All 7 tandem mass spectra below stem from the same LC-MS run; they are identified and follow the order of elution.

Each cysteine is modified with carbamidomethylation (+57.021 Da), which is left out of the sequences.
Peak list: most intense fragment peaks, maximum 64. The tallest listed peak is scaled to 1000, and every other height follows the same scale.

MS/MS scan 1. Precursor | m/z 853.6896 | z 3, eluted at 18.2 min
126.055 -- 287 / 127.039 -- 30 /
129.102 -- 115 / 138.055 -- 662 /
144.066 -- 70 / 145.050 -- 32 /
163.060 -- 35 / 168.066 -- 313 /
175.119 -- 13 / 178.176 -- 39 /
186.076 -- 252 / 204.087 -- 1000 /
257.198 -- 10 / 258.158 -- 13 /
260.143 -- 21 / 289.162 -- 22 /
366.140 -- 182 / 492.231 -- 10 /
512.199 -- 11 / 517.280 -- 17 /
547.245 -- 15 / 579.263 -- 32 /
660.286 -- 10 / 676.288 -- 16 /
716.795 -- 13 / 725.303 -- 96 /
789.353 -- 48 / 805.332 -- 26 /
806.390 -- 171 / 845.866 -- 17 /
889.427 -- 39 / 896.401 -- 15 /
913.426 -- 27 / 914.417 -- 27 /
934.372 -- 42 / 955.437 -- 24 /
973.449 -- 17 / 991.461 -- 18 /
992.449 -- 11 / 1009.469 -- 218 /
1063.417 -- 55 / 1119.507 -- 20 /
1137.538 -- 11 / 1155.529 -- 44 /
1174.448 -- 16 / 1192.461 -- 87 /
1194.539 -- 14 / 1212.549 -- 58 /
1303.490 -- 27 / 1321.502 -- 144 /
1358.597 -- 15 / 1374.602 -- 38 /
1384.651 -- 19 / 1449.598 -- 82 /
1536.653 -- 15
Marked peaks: y1-H2O (129.102); HexNAc fragment oxonium (138.055); HexNAc fragment oxonium (144.066); HexNAc-2H2O oxonium (168.066); HexNAc-H2O oxonium (186.076); HexNAc oxonium (204.087); HexHexNAc oxonium (366.140); y4 (492.231); HexHexNAcFuc oxonium (512.199); y5 (579.263); b6 (660.286); Y0 (806.390); Y1 (1009.469); Y1+Fuc (1155.529); Y2 (1212.549); Y2+Fuc (1358.597); Y3 (1374.602); Y4 (1536.653)
Candidate: NISSEEK carrying about 1753 Da of N-glycan of unsettled composition [strong, 90%]
Neutral mass: 2558.047 Da

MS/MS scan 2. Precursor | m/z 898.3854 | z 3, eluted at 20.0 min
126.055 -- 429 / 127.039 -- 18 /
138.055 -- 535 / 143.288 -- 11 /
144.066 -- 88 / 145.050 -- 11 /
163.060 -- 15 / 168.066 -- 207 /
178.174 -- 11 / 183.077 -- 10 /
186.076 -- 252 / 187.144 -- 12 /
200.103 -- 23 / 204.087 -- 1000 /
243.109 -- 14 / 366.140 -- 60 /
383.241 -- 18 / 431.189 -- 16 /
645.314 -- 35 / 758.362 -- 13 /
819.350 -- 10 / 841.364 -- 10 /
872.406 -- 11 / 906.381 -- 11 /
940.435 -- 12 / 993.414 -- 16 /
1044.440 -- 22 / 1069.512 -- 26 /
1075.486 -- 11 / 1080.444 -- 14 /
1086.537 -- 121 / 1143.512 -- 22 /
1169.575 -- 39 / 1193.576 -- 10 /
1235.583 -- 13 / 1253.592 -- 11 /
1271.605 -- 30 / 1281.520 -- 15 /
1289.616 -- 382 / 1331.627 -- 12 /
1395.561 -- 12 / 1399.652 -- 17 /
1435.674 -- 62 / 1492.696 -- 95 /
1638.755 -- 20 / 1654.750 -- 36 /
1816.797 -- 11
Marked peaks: HexNAc fragment oxonium (138.055); HexNAc fragment oxonium (144.066); HexNAc-2H2O oxonium (168.066); HexNAc-H2O oxonium (186.076); a2 (187.144); HexNAc oxonium (204.087); HexHexNAc oxonium (366.140); y3 (383.241); Y1(2+) (645.314); y7 (758.362); b8 (841.364); y8 (872.406); b9 (940.435); Y0 (1086.537); Y1 (1289.616); Y1+Fuc (1435.674); Y2 (1492.696); Y2+Fuc (1638.755); Y3 (1654.750); Y4 (1816.797)
Candidate: TLN[Glycan:HexNAc4Hex4Fuc1]CSGAHVK [strong, 90%]
Mass error: +7.0 ppm
Neutral mass: 2692.134 Da

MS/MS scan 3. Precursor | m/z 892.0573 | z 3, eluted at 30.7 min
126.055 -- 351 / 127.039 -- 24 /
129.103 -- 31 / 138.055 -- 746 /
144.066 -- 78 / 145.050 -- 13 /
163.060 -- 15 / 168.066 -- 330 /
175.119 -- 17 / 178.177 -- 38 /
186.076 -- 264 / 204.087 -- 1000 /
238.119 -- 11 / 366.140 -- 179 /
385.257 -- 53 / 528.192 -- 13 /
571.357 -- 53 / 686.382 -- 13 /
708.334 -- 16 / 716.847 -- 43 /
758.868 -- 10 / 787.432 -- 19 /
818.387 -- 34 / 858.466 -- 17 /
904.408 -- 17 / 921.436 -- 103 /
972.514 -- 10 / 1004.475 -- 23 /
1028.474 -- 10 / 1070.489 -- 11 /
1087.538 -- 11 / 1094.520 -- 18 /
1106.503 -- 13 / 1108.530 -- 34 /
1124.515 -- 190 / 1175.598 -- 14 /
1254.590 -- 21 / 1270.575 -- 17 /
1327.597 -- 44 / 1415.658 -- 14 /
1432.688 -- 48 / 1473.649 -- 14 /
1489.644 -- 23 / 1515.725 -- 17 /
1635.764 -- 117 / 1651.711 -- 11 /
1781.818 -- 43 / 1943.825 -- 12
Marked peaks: HexNAc fragment oxonium (138.055); HexNAc fragment oxonium (144.066); HexNAc-2H2O oxonium (168.066); y1 (175.119); HexNAc-H2O oxonium (186.076); HexNAc oxonium (204.087); HexHexNAc oxonium (366.140); y3 (385.257); Hex2HexNAc oxonium (528.192); y5 (571.357); y6 (686.382); Y0(2+) (716.847); y7 (787.432); Y1(2+) (818.387); y8 (858.466); y9 (972.514); y10 (1087.538); Y0 (1432.688); Y1 (1635.764); Y1+Fuc (1781.818)
Candidate: GCKDN[Glycan:HexNAc3Hex3Fuc1]ATDSVPLR [strong, 90%]
Mass error: +6.7 ppm
Neutral mass: 2673.150 Da

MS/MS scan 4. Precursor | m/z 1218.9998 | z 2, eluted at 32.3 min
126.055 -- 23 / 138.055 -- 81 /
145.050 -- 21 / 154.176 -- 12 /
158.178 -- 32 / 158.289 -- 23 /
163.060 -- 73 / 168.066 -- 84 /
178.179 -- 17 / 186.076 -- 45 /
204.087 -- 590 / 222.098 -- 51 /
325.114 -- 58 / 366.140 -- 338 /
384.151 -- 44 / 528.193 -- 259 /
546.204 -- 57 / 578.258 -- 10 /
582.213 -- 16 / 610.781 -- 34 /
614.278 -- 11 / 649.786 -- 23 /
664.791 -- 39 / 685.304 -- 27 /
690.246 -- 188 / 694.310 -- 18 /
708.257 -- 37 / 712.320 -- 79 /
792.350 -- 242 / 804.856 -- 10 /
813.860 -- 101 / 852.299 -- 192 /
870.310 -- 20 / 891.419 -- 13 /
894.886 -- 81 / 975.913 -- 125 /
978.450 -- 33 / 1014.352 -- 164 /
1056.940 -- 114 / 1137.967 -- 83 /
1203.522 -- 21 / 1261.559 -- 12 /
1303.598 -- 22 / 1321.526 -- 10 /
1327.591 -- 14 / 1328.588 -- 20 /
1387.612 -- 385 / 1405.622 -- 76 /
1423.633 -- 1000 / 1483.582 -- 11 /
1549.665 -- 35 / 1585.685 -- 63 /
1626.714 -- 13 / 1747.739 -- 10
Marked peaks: HexNAc fragment oxonium (138.055); HexNAc-2H2O oxonium (168.066); HexNAc-H2O oxonium (186.076); HexNAc oxonium (204.087); HexHexNAc oxonium (366.140); Hex2HexNAc oxonium (528.193); y4 (582.213); Y0(2+) (610.781); Y1(2+) (712.320); y6 (792.350); Y2(2+) (813.860); y7 (891.419); Y3(2+) (894.886); Y4(2+) (975.913); y8 (978.450); Y5(2+) (1056.940); Y1 (1423.633); Y2 (1626.714)
Candidate: NQSVPLSCCR carrying about 1216 Da of N-glycan of unsettled composition [strong, 90%]
Neutral mass: 2435.985 Da

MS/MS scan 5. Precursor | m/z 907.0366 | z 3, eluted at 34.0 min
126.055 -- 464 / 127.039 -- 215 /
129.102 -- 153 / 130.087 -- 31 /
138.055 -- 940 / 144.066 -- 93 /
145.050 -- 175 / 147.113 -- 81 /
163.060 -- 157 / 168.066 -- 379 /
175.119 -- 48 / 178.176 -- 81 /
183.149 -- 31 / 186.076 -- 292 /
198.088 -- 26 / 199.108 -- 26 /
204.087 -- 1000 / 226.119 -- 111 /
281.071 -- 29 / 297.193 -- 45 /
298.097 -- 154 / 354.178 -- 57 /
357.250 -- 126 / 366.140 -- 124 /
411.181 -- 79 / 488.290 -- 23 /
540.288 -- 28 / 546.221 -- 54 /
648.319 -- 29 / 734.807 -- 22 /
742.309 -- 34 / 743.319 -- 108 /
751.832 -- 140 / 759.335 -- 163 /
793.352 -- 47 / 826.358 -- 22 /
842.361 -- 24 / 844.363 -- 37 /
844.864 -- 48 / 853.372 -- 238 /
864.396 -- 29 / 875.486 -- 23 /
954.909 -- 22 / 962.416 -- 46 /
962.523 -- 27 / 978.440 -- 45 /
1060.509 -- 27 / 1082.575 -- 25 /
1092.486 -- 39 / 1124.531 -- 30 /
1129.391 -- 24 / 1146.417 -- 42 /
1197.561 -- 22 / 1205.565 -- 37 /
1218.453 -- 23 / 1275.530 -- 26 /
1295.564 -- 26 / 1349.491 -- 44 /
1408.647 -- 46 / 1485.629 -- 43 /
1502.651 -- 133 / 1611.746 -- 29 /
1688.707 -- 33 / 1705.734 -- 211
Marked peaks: y1-H2O (129.102); y1-NH3 (130.087); HexNAc fragment oxonium (138.055); HexNAc fragment oxonium (144.066); y1 (147.113); HexNAc-2H2O oxonium (168.066); HexNAc-H2O oxonium (186.076); HexNAc oxonium (204.087); b2 (298.097); y3 (357.250); HexHexNAc oxonium (366.140); b3 (411.181); y4 (488.290); y5 (648.319); Y0(2+) (751.832); Y1(2+) (853.372); y7 (864.396); Y2(2+) (954.909); y8 (978.440); y9 (1092.486); b9-NH3 (1129.391); b9 (1146.417); y10 (1205.565); Y0 (1502.651); Y1 (1705.734)
Candidate: CHLN[Glycan:HexNAc2Hex5]NSECMPIK [strong, 90%]
Mass error: +6.4 ppm
Neutral mass: 2718.088 Da

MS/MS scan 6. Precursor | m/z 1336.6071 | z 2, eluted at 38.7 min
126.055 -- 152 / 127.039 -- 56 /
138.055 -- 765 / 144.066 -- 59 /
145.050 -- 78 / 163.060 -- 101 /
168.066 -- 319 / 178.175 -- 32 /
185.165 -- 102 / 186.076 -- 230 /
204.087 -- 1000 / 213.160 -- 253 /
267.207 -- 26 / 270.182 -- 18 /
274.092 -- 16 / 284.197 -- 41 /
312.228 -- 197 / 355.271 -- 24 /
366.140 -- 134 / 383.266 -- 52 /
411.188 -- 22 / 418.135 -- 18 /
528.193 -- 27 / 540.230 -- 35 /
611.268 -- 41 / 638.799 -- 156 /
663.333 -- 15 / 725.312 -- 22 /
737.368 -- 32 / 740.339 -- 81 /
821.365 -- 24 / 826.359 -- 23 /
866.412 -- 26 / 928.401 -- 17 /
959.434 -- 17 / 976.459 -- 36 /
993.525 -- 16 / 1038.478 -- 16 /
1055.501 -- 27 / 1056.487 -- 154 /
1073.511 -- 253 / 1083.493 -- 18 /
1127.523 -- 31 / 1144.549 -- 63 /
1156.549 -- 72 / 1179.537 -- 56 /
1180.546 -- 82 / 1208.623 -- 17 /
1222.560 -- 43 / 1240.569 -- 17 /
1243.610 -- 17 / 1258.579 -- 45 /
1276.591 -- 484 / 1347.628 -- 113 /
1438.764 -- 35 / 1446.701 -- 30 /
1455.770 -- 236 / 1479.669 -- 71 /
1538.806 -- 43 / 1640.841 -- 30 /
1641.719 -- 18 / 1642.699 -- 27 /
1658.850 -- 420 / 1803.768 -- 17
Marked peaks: HexNAc fragment oxonium (138.055); HexNAc fragment oxonium (144.066); HexNAc-2H2O oxonium (168.066); a2 (185.165); HexNAc-H2O oxonium (186.076); HexNAc oxonium (204.087); b2 (213.160); internal LVA (284.197); b3 (312.228); a4 (355.271); HexHexNAc oxonium (366.140); b4 (383.266); internal PPSE (411.188); Hex2HexNAc oxonium (528.193); internal PPSEE (540.230); internal PPSEEA (611.268); y6 (663.333); y9-NH3 (959.434); y9 (976.459); b10 (993.525); y10-H2O (1055.501); y10-NH3 (1056.487); y10 (1073.511); y11-NH3 (1127.523); y11 (1144.549); b12 (1208.623); y12 (1243.610); Y0 (1455.770); Y1 (1658.850)
Candidate: VLVAPPSEEAN[Glycan:HexNAc2Hex5]TTK [strong, 90%]
Mass error: +5.7 ppm
Neutral mass: 2671.200 Da

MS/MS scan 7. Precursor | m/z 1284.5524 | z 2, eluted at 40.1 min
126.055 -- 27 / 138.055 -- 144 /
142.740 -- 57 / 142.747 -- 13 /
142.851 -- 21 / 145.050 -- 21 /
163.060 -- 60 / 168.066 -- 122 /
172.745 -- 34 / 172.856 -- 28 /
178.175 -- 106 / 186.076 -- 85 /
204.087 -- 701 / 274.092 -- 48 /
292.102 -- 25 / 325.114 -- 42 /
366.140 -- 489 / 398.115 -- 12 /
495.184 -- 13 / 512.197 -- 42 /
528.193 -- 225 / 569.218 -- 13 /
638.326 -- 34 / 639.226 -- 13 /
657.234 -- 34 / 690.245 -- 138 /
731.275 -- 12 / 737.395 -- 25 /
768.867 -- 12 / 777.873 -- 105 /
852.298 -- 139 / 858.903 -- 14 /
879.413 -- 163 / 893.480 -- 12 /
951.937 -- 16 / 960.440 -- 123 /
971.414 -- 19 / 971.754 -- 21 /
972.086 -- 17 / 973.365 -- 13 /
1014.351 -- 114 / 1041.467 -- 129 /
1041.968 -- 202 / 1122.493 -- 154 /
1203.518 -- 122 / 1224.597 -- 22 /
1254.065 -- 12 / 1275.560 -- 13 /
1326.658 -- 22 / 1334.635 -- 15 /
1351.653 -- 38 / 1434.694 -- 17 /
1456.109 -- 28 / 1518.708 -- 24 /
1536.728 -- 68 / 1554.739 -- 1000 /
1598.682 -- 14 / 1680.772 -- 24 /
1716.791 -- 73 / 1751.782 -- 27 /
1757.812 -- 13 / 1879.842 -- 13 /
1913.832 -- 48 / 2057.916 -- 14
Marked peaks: HexNAc fragment oxonium (138.055); HexNAc-2H2O oxonium (168.066); HexNAc-H2O oxonium (186.076); HexNAc oxonium (204.087); HexHexNAc oxonium (366.140); Hex2HexNAc oxonium (528.193); y5 (638.326); y6 (737.395); Y1(2+) (777.873); Y2(2+) (879.413); y8 (893.480); Y3(2+) (960.440); Y4(2+) (1041.467); Y4(2+) iso1 (1041.968); Y5(2+) (1122.493); Y0 (1351.653); Y1 (1554.739); Y2 (1757.812)
Candidate: ENNTGVVSQTFR carrying about 1216 Da of N-glycan of unsettled composition [strong, 90%]
Neutral mass: 2567.090 Da

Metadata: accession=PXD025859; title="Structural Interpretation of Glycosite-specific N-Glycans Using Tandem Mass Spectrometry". Recorded for this sample: organism: Mus musculus; material: brain; treatment: untreated; extract: MAX glycopeptide enrichment. Protein digestion was performed with trypsin. MS instrument: Orbitrap Fusion Lumos | fragmentation: HCD.